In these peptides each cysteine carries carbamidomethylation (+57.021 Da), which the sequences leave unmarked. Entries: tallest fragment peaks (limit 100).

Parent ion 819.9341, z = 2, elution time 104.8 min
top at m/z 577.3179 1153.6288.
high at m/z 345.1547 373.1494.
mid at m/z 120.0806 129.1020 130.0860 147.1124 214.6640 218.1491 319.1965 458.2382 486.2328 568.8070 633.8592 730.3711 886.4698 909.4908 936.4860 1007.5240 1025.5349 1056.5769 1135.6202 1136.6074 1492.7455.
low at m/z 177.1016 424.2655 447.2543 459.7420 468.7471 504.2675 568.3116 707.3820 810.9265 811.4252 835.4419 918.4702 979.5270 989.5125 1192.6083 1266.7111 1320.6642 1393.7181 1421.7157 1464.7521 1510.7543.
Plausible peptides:
  [Gln->pyro-Glu]-QGGFIPGIRPGEQTAK | near certain
PTMs: cyclisation to pyroglutamate on the N-terminus
Elemental formula: C73H115N21O22
Error: +0.7 ppm
Matched intensity: 90%
From protein: Protein translocase subunit SecY (secY, B9L6L4)
Measured neutral mass: 1637.854 Da
Order not fixed by the main ion series: Q1-F4, G7-I8, P10-E12
Peak labels: 120.0806 (immonium F) | 129.1020 (y1-H2O) | 130.0860 (y1-NH3) | 147.1124 (y1) | 218.1491 (y2) | 319.1965 (y3) | 345.1547 (a4) | 373.1494 (b4) | 424.2655 (internal PGIR) | 447.2543 (y4) | 458.2382 (a5) | 486.2328 (b5) | 568.3116 (y11-H2O++) | 568.8070 (y11-NH3++) | 577.3179 (y11++) | 633.8592 (y12++) | 730.3711 (y7) | 810.9265 (precursor-H2O++) | 811.4252 (precursor-NH3++) | 886.4698 (y8) | 909.4908 (b9) | 989.5125 (b10-NH3) | 1056.5769 (y10) | 1135.6202 (y11-H2O) | 1136.6074 (y11-NH3) | 1153.6288 (y11) | 1192.6083 (b12) | 1266.7111 (y12) | 1320.6642 (b13) | 1393.7181 (a14) | 1421.7157 (b14) | 1464.7521 (a15) | 1492.7455 (b15)

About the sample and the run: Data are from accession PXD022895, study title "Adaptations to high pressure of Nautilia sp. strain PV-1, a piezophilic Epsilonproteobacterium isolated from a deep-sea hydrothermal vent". This sample is of Nautilia sp. PV-1 origin. The study examines how hydrostatic pressure affects protein expression in a piezophilic, thermophilic, chemolithoautotrophic deep-sea vent bacterium. Cells were grown in a high-pressure continuous culture at high pressure (20 MPa) and low pressure, and in low-pressure batch culture, and compared by label-free spectral-counting proteomics with two biological and two technical replicates. The sample: strain: PV-1; material: cells; genome: NZ_CP026530. Cleavage enzyme: trypsin. These spectra were measured on Q Exactive HF.